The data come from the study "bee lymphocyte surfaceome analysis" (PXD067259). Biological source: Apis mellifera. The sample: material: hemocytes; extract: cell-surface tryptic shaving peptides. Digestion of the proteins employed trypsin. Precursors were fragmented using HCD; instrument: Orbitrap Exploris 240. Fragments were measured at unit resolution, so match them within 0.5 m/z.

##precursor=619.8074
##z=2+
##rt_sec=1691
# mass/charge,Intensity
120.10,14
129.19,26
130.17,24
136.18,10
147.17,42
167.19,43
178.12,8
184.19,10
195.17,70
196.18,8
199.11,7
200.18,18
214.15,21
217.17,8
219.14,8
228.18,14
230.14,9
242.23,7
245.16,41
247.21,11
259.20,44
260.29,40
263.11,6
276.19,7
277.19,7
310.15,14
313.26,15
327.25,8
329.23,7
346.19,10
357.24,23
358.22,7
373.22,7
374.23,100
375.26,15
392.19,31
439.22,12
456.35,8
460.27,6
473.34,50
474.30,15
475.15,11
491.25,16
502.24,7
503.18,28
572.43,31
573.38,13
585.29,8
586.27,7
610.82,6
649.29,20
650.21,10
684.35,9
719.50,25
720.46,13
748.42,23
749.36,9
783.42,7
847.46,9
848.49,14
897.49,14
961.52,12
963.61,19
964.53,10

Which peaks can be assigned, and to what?
y1 147.17 | y2 260.29 | y3 374.23 | y4 473.34 | y5 572.43 | y6 719.50 | y7 848.49 | y8 963.61 | b2 276.19 | y1-18 129.19 | y2-18 242.23 | y3-17 357.24 | y4-17 456.35 | b2-17 259.20 | b3-18 373.22 | b4-18 502.24 | b4-17 503.18 | b5-18 649.29 | b6-18 748.42 | b7-18 847.46 | b8-18 961.52 | prec-18^2 610.82 | immonium F 120.10 | y3-17+i 358.22 | y3+i 375.26 | y4+i 474.30 | y5+i 573.38 | b5-18+i 650.21 | y6+i 720.46 | y8+i 964.53

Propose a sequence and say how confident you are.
{"QM[Oxidation]DEFVVNLK": "99%"}

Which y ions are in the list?
y1, y2, y3, y4, y5, y6, y7 and y8.

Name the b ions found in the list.
b2.

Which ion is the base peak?
That's y3 at m/z 374.23, in other words the last 3 residues (NLK), charge 1+.

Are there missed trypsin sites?
No site was missed.